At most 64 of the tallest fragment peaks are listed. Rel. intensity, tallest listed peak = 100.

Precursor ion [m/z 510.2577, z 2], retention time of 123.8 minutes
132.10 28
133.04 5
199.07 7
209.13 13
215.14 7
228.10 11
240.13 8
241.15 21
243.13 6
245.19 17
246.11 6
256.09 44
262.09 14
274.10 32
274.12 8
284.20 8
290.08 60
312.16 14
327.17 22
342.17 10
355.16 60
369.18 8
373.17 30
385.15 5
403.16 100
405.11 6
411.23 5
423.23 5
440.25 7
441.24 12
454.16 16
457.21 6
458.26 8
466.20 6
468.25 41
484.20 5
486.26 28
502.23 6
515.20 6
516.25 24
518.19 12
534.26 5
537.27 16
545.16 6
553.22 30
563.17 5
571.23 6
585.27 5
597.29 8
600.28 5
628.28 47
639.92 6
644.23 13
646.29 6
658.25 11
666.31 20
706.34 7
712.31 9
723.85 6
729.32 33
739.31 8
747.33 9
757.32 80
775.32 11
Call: DGTVLC[Carbamidomethyl]ELI
Confidence: very strong
Mods: carbamidomethylation on C6
Chemical formula: C43H74N10O16S
Theoretical neutral mass: 1018.5005 Da
Precursor mass error: +0.3 ppm
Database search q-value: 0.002
Peptide ends: one end was not made by the enzyme
Residues the ladder does not order: D1-T3
Ion assignments: y1 132.10 | y2 245.19 | y4 534.26 | b3 274.10 | b4 373.17 | b5 486.26 | b6 646.29 | b7 775.32 | y4-18 516.25 | b3-18 256.09 | b4-18 355.16 | b5-18 468.25 | b6-18 628.28 | b7-18 757.32 | a3 246.11 | a5 458.26 | a7 747.33 | int EL-28 215.14 | int EL 243.13 | int C[Carbamidomethyl]E-28 262.09 | int C[Carbamidomethyl]E 290.08 | int LC[Carbamidomethyl]E 403.16 | int VLC[Carbamidomethyl]E 502.23 | immonium C(cam) 133.04

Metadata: Material from Homo sapiens was analysed. Recorded for this sample: material: synovial tissue biopsy; clinical group: rheumatoid arthritis, lymphoid pathotype; treatment: none (treatment-naive); extract: total proteome. The protein sample was treated with trypsin for digestion. The peptides were measured on Q Exactive.